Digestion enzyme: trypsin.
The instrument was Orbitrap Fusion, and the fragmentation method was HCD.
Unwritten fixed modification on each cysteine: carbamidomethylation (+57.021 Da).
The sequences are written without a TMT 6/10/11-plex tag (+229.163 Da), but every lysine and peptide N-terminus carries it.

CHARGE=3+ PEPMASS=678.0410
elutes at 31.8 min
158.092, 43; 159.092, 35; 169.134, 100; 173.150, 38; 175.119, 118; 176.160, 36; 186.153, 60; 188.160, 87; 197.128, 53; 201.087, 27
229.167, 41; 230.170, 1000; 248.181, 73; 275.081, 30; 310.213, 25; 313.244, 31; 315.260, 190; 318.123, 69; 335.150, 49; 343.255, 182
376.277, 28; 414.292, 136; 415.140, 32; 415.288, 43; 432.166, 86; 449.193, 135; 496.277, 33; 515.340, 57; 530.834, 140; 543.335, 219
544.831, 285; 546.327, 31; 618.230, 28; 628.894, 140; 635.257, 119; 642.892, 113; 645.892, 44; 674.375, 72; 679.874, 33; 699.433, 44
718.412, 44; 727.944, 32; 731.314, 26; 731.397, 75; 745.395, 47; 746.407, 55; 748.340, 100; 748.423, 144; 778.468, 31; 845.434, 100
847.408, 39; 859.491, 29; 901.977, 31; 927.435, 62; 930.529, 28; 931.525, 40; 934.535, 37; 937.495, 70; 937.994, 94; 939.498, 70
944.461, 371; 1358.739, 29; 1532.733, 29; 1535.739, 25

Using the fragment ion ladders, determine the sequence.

The 3+ precursor ion, m/z 678.0410, has neutral mass 2031.101 Da.

The y ions, taken from the C-terminus, build up from water plus a proton (19.018):
y1 175.119: +156.101 = R
y2 335.150: +160.031 = C(+57.02)
y3 449.193: +114.043 = N
y? 635.257: +186.064 = a gap, perhaps W, or A + D, or E + G
y? 748.340: +113.083 = L/I
y? 847.408: +99.068 = V
y? 944.461: +97.053 = P
y? 1358.739: +414.278 = a gap, perhaps G + K(+229.16)
Interval from the last y ion to the full peptide (MH+): 673.37 = an unassigned stretch

b ladder (N-terminus first), start = proton (1.007):
b1 343.255: +342.248 = L/I with the terminal +229.16
b2 414.292: +71.037 = A
b3 543.335: +129.043 = E
b4 674.375: +131.040 = M
b5 731.397: +57.022 = G

Across the two ladders, b 731.397 to the complement of y 944.461: 357.26 = K(+229.16)

From these steps alone: LAEMGKPVL(186.064 Da)NCR. L stands for leucine or isoleucine, which have the same mass.

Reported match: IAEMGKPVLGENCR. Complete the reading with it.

186.064 = GE (calculated 186.064)
Calculated mass 2031.101 Da; observed 2031.101 Da.

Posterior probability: 99%
Fragment ions:
158.092  y1-NH3+
169.134  int. PV-CO
175.119  y1+
197.128  int. PV
201.087  int. AE
230.170  tag ion
275.081  int. NC
310.213  int. PVL
315.260  a1+
318.123  y2-NH3+
335.150  y2+
343.255  b1+
414.292  b2+
415.288  int. GK
432.166  y3-NH3+
449.193  y3+
496.277  int. PVLGE
515.340  a3+
543.335  b3+
544.831  b6++
546.327  int. MGK
618.230  y5-NH3+
635.257  y5+
642.892  b8++
674.375  b4+
679.874  y10++
699.433  b9++
727.944  b10++
731.314  y6-NH3+
731.397  b5+
745.395  y11++
748.340  y6+
845.434  y13++
847.408  y7+
927.435  y8-NH3+
944.461  y8+
1358.739  y10+